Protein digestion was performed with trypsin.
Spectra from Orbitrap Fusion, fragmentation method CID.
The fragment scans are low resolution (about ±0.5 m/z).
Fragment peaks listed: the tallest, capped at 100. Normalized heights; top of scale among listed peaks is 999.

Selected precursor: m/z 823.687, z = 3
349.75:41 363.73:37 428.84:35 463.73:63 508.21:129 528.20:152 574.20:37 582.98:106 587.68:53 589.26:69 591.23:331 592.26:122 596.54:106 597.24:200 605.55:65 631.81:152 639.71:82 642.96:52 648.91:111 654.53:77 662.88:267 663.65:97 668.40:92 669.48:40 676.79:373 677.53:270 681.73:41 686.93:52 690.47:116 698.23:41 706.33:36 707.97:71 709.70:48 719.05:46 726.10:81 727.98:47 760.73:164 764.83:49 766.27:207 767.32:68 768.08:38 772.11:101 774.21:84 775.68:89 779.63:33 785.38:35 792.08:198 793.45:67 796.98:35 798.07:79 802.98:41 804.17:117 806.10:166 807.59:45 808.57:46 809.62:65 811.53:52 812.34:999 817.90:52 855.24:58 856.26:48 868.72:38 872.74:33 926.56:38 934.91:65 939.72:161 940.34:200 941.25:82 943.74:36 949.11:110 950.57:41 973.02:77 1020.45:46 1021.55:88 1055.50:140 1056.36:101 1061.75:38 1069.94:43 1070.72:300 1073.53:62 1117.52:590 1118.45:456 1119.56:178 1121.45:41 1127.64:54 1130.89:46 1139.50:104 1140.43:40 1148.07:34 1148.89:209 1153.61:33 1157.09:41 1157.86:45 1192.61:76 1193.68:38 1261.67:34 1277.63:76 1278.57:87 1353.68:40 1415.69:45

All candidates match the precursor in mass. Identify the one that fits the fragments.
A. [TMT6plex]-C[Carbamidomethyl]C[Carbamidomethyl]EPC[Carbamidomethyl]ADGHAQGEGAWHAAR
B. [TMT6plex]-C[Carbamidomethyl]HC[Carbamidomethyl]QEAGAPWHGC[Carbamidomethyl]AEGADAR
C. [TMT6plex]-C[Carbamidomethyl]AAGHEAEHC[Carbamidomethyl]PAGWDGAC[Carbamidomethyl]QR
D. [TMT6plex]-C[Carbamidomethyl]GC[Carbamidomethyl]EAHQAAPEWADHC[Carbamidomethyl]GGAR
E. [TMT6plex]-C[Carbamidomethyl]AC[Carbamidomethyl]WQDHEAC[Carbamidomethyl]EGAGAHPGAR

Option: C; peptide: [TMT6plex]-C[Carbamidomethyl]AAGHEAEHC[Carbamidomethyl]PAGWDGAC[Carbamidomethyl]QR.

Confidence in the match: confident, 99%
Fragment assignments: y10 = 1117.52 | y10 isotope = 1118.45 | b10 2+ = 676.79 | y5 = 591.23 | b9 2+ = 597.24 | b15 2+ = 940.34 | b12 2+ = 760.73 | b8 2+ = 528.20 | b8 = 1055.50 | y5 isotope = 592.26 | b8 isotope = 1056.36 | y11 2+ = 639.71 | y11 = 1277.63 | b9 = 1192.61 | y12 2+ = 707.97 | b4 = 589.26 | y9 = 1020.45 | b9 isotope = 1193.68 | b7 = 926.56 | y6 = 706.33 | b19 2+ = 1148.07